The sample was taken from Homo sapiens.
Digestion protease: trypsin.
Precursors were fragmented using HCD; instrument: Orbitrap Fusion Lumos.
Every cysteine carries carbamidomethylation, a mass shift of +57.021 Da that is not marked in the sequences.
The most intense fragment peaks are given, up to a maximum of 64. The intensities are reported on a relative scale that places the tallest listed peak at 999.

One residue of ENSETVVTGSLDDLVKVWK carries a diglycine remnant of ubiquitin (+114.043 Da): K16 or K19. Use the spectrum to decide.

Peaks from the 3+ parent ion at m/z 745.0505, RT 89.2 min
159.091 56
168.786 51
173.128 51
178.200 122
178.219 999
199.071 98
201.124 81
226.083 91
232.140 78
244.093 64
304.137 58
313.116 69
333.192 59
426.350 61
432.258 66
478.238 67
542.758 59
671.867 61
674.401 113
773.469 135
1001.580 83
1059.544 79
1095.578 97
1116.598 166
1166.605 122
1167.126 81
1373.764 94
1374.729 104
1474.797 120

Localization to K16 is in line with y2 at 333.192 and y3 at 432.258; localization to K19 is not. K16 bears the modification, and the peptide is ENSETVVTGSLDDLVK(+114.04)VWK.

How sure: 99%
Peak labels: 1116.598 is y8, 773.469 is y5, 1474.797 is y12, 674.401 is y4, 1373.764 is y11, 226.083 is b2-H2O, 1001.580 is y7, 313.116 is b3-H2O, 432.258 is y3, 244.093 is b2, 333.192 is y2, 159.091 is Imm-W